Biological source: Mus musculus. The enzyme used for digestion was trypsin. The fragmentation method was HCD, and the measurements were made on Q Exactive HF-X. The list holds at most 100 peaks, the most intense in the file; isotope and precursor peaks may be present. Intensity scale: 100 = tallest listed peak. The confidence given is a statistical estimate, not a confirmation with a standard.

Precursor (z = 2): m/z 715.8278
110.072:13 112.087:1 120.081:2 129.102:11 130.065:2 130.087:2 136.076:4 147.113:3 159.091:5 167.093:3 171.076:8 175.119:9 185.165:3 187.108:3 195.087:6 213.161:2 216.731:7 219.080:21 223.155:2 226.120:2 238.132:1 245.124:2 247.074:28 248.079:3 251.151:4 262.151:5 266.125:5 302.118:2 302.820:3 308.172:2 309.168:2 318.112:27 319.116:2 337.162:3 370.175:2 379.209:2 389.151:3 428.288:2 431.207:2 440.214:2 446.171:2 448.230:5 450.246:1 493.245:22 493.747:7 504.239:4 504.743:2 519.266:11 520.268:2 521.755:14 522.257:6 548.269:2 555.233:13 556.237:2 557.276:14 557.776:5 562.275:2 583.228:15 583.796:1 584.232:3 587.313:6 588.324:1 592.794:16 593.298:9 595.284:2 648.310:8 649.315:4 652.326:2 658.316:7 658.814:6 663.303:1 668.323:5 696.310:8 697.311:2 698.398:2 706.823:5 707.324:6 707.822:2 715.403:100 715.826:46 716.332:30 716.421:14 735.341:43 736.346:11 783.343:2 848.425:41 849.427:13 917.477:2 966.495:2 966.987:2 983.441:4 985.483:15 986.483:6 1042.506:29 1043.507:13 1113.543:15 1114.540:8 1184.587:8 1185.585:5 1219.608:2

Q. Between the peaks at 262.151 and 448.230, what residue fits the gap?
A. They sit 186.079 apart, and that matches tryptophan (W) (residue mass 186.079).

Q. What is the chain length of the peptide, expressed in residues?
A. It has 13 residues.

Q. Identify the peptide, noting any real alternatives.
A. {"DMAAGHLSEAWSR": "very high"}

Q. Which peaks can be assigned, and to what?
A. 110.072 imm(H), 112.087 imm(R-NH3), 159.091 imm(W), 167.093 int GH-CO, 175.119 y1, 195.087 int GH, 219.080 a2, 223.155 int HL-CO, 245.124 y2-NH3, 247.074 b2, 248.079 b2 M+1, 251.151 int HL, 262.151 y2, 266.125 int AGH, 308.172 int GHL, 318.112 b3, 319.116 b3 M+1, 337.162 int AAGH, 379.209 int AGHL, 389.151 b4, 431.207 y3-NH3, 446.171 b5, 448.230 y3, 493.245 y8++, 493.747 y8++ M+1, 519.266 y4, 520.268 y4 M+1, 521.755 y9++, 522.257 y9++ M+1, 548.269 y10-H2O++, 555.233 a6, 556.237 a6 M+1, 557.276 y10++, 557.776 y10++ M+1, 583.228 b6, 584.232 b6 M+1, 592.794 y11++, 593.298 y11++ M+1, 648.310 y5, 649.315 y5 M+1, 658.316 y12++, 658.814 y12++ M+1, 668.323 a7, 696.310 b7, 697.311 b7 M+1, 706.823 precursor-H2O++, 707.324 precursor-H2O++ M+1, 707.822 precursor-H2O++ M+2, 715.826 precursor++, 716.332 precursor++ M+1, 735.341 y6, 736.346 y6 M+1, 783.343 b8, 848.425 y7, 849.427 y7 M+1, 985.483 y8, 986.483 y8 M+1, 1042.506 y9, 1043.507 y9 M+1, 1113.543 y10, 1114.540 y10 M+1, 1184.587 y11, 1185.585 y11 M+1

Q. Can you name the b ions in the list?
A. b2, b3, b4, b5, b6, b7 and b8.

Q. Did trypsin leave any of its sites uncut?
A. The peptide contains none.

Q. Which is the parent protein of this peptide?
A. E3 ubiquitin-protein ligase MYCBP2 (Mycbp2, Q7TPH6), residues 4252 to 4264.